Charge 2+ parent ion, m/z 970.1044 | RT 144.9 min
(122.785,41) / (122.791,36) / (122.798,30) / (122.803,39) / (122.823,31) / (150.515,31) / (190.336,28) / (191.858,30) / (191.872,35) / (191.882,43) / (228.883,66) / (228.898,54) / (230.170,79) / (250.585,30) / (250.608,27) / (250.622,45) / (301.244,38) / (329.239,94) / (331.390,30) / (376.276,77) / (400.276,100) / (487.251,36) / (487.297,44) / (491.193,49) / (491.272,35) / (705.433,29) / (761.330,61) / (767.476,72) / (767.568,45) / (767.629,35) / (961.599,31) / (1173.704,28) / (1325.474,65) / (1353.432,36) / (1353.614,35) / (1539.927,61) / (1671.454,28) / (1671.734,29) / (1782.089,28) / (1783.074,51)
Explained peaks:
y1+ +K(tmt): 376.276
y4+ +ETV: 705.433
y8+: 1173.704
y12+: 1539.927
b1+ +(tmt)-V: 329.239
b2+ +A: 400.276
a1+: 301.244
precursor-NH3++: 961.599
intact tag: 230.170
Proposed peptide: (tmt)-VAPVGLNQLIETVK(tmt)
Probability correct: 90%
Mods: a TMT 6/10/11-plex tag on the N-terminus and a TMT 6/10/11-plex tag on K14
Mass error: +1.2 ppm
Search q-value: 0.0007
Observed mass: 1938.194 Da

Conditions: Biological source: Lacticaseibacillus rhamnosus. Experimental condition: strain: BS-Pro-8 (KCTC 15876BP); material: bacterial vesicles (extracellular vesicles and cell-derived vesicles, pooled); method: TMT 6-plex, nano-LC C18, Orbitrap Exploris 480; tmt channels: extracellular vesicles and cell-derived vesicles. Proteins were cut into peptides with trypsin. Fragmentation method: HCD.